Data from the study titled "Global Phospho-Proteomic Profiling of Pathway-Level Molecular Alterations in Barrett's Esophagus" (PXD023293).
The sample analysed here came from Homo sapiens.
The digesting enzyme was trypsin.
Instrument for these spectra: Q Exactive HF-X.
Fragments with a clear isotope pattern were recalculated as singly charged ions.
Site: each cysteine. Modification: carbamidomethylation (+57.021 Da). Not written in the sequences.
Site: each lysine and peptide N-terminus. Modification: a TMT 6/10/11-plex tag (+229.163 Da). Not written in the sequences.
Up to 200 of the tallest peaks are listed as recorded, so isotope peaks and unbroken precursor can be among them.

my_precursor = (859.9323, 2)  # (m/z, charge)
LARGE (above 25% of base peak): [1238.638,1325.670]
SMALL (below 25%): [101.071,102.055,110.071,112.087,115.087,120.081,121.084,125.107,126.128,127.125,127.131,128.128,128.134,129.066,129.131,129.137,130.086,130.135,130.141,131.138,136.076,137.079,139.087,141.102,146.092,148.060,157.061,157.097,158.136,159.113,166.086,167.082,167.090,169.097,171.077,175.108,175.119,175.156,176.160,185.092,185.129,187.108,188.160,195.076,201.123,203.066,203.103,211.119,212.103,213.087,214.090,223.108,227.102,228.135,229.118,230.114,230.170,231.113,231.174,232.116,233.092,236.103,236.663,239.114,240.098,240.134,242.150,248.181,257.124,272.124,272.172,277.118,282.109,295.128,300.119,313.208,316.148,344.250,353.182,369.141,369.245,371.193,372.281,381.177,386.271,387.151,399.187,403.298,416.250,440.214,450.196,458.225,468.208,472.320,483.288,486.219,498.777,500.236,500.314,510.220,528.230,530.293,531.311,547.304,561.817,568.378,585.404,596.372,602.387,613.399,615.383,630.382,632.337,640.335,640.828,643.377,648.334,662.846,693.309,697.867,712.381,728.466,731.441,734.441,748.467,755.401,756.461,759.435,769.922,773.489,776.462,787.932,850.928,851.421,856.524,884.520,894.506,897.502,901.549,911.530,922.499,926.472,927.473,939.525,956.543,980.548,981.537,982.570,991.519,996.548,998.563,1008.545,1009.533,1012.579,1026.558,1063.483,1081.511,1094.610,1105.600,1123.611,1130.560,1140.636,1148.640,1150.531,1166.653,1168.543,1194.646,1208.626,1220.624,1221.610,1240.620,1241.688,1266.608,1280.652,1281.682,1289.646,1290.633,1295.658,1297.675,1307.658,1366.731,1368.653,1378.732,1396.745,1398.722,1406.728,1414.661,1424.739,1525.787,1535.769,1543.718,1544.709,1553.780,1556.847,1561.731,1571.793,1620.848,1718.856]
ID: RNLYYSPDSVEF [99%]
Mods: only the fixed ones; Chemical formula: C76[13C]4H116N17[15N]O24; Matched intensity: 77%; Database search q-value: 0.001; Species: Homo sapiens; Specificity: one end was not made by the enzyme; Residues the ladder does not order: none
Assigned peaks:
166.086  y1
295.128  y2
693.309  y6
386.271  b1
500.314  b2
613.399  b3
776.462  b4
939.525  b5
1026.558  b6
1123.611  b7
1238.638  b8
1325.670  b9
1424.739  b10
1553.780  b11
277.118  y2-H2O
483.288  b2-NH3
596.372  b3-NH3
759.435  b4-NH3
922.499  b5-NH3
1008.545  b6-H2O
1009.533  b6-NH3
1105.600  b7-H2O
1220.624  b8-H2O
1221.610  b8-NH3
1307.658  b9-H2O
1406.728  b10-H2O
1535.769  b11-H2O
472.320  a2
585.404  a3
748.467  a4
911.530  a5
998.563  a6
1297.675  a9
1396.745  a10
1525.787  a11
850.928  precursor-H2O(2+)
1718.856  precursor
157.097  internal SP-CO
159.113  internal SV-CO
167.082  internal SP-H2O
169.097  internal SV-H2O
185.092  internal SP
187.108  internal SV
201.123  internal VE-CO
203.066  internal DS
213.087  internal PD
228.135  internal NL
229.118  internal VE
282.109  internal SPD-H2O
300.119  internal SPD
316.148  internal SVE
387.151  internal SPDS
399.187  internal PDSV
528.230  internal PDSVE
102.055  imm E
112.087  imm R-NH3
120.081  imm F
136.076  imm Y
230.170  tag ion
126.128  tag reporter
127.125  tag reporter
127.131  tag reporter
128.128  tag reporter
128.134  tag reporter
129.131  tag reporter
129.137  tag reporter
130.135  tag reporter
130.141  tag reporter
131.138  tag reporter
121.084  imm F+i
137.079  imm Y+i
167.090  y1+i
214.090  internal PD+i
231.174  tag ion+i